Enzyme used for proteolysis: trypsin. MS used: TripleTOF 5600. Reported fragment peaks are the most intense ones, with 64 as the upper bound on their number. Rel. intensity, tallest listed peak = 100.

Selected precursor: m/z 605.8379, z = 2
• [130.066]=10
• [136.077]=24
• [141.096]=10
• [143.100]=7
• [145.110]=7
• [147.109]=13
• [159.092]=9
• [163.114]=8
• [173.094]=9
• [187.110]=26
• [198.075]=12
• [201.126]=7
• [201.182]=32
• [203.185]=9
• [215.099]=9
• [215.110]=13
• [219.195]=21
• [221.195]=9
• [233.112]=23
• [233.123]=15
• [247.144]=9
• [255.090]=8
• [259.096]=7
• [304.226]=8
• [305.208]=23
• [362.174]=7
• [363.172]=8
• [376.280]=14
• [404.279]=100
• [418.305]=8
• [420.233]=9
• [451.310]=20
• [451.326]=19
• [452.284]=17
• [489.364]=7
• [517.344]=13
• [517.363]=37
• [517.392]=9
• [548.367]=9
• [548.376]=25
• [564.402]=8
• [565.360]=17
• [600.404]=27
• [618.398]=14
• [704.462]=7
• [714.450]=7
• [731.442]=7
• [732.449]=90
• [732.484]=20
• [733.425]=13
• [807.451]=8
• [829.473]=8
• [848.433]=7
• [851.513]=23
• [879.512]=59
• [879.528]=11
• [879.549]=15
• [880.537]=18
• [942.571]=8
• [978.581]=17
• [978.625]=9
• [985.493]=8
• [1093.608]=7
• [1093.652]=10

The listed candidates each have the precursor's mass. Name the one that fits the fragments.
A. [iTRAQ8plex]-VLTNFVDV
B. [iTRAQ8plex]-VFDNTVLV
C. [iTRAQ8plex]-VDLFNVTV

[iTRAQ8plex]-VLTNFVDV, labeled A. Looking at matched b and y ions, we get 7 for A, 2 for B and 2 for C.

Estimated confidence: very strong, 99%
Labelled peaks:
215.099	y2-H2O
233.112	y2
376.280	a1
404.279	b1
489.364	a2
517.363	b2
600.404	b3-H2O
704.462	a4
714.450	b4-H2O
732.449	b4
879.528	b5
978.581	b6
1093.608	b7